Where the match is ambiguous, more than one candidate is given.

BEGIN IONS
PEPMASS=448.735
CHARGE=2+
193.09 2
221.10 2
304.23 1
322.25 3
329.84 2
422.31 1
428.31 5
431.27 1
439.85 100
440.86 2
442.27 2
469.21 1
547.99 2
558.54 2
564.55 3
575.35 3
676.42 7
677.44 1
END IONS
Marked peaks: 428.31 [y4], 575.35 [y5], 676.42 [y6], 322.25 [b3], 469.21 [b4], 439.85 [p-H2O^2], 677.44 [y6 M+1]
Proposed sequence: GYTFPGVR 90%
Chemical formula: C42H61N11O11
Calculated monoisotopic mass: 895.4552 Da
Explained intensity: 86%
Measured neutral mass: 895.455 Da

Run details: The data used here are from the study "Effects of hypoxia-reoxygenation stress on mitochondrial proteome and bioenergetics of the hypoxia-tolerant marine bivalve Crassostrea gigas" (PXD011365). Sample species: Magallana gigas. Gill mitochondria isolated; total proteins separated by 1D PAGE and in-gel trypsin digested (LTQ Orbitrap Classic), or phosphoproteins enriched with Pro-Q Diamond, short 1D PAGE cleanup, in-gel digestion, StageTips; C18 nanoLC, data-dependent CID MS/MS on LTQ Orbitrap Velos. Protein cleavage by trypsin. Fragment masses are of low resolution, good to about 0.5 m/z.